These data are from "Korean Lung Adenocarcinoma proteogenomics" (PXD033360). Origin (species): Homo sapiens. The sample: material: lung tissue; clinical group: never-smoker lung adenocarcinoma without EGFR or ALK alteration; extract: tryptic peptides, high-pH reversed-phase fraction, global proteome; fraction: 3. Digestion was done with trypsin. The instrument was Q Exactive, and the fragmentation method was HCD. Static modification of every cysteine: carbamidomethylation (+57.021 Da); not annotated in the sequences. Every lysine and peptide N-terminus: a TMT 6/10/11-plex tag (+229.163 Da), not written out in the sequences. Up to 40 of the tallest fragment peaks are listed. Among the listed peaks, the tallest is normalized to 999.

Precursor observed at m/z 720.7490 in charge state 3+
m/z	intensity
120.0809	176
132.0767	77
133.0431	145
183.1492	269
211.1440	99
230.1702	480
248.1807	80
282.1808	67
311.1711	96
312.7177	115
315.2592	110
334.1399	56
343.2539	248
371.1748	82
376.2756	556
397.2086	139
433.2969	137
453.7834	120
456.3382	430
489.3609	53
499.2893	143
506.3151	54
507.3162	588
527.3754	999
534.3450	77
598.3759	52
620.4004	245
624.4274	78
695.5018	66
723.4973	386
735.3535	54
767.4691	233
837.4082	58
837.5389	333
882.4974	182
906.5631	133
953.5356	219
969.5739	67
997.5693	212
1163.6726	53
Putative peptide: LLAPVNCPIADFLMK
Confidence: almost certain, 99%
Alternative assignments: nothing close
PTMs: only the fixed ones | Formula: C94[13C]8H168N20[15N]2O24S2 | Calculated mass: 2159.2252 Da | Residues the ladder does not order: P8-I9
Assignments: b3 = 527.38, y2 = 507.32, y1 = 376.28, tag ion = 230.17, b2 = 456.34, b5 = 723.50, b6 = 837.54, internal PI-CO = 183.15, b1 = 343.25, y3 = 620.40, y4 = 767.47, y6 = 953.54, b7 = 997.57, y5 = 882.50, imm F = 120.08, imm C(cam) = 133.04, internal PIAD = 397.21, a1 = 315.26, internal PI = 211.14, internal PVN = 311.17, internal CPI = 371.17, b4 = 624.43, a7 = 969.57, internal LAP = 282.18, a5 = 695.50, internal ADF = 334.14, y8 = 1163.67